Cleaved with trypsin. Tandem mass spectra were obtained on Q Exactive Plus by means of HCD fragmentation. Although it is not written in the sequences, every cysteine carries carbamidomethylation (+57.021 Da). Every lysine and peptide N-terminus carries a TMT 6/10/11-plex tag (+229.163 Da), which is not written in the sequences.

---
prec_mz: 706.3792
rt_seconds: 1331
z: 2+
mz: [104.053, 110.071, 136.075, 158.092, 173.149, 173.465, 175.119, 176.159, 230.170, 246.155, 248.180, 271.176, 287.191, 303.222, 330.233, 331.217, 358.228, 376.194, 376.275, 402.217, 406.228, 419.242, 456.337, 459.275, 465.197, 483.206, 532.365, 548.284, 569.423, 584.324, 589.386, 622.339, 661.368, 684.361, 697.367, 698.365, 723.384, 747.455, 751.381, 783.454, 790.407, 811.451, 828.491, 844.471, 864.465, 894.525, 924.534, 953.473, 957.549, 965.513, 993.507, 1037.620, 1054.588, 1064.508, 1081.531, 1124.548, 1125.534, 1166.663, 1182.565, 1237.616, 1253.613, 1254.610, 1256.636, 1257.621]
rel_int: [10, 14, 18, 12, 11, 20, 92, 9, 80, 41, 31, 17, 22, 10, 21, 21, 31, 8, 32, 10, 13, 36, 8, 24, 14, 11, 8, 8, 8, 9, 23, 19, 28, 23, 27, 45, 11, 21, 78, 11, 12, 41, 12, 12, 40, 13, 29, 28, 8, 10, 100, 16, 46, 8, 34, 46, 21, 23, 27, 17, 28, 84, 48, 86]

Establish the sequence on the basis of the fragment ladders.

In neutral form, the 2+ precursor at m/z 706.3792 has a mass of 1410.744 Da.

We read the y series from the C-terminus, starting from water plus a proton (19.018):
y1 175.119: +156.101 = R
y3 419.242: +244.123 = perhaps F + P, or L/I + M (order unknown)
y4 548.284: +129.042 = E
y5 661.368: +113.084 = L/I
y6 790.407: +129.039 = E
y7 953.473: +163.066 = Y
y8 1081.531: +128.058 = Q
Mass difference, last y ion to MH+: 330.22 = T with the terminal +229.16

b ladder, starting at 1.007 for a proton, read from the N-terminus:
b1 331.217: +330.210 = T with the terminal +229.16
b2 459.275: +128.058 = Q
b3 622.339: +163.064 = Y
b4 751.381: +129.042 = E
b5 864.465: +113.084 = L/I
b6 993.507: +129.042 = E
b7 1124.548: +131.041 = M
From the last b ion up to MH+ less water: 269.19 = perhaps L/I + R (order unknown)

Across the two ladders, b 1124.548 to the complement of y 175.119: 113.09 = L/I

matched_peptide = TQYEIEMIR; calculated_mass = 1410.738 Da. The mass differences alone cannot distinguish L from I.

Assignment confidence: 90%
Explained peaks: 175.119 [y1], 419.242 [y3], 548.284 [y4], 661.368 [y5], 790.407 [y6], 953.473 [y7], 1081.531 [y8], 331.217 [b1], 459.275 [b2], 622.339 [b3], 751.381 [b4], 864.465 [b5], 993.507 [b6], 1124.548 [b7], 158.092 [y1-NH3], 271.176 [y2-NH3], 402.217 [y3-NH3], 1064.508 [y8-NH3], 303.222 [a1], 723.384 [a4], 965.513 [a6], 697.367 [parent-H2O^2+], 104.053 [imm. M], 136.075 [imm. Y], 230.170 [tag ion]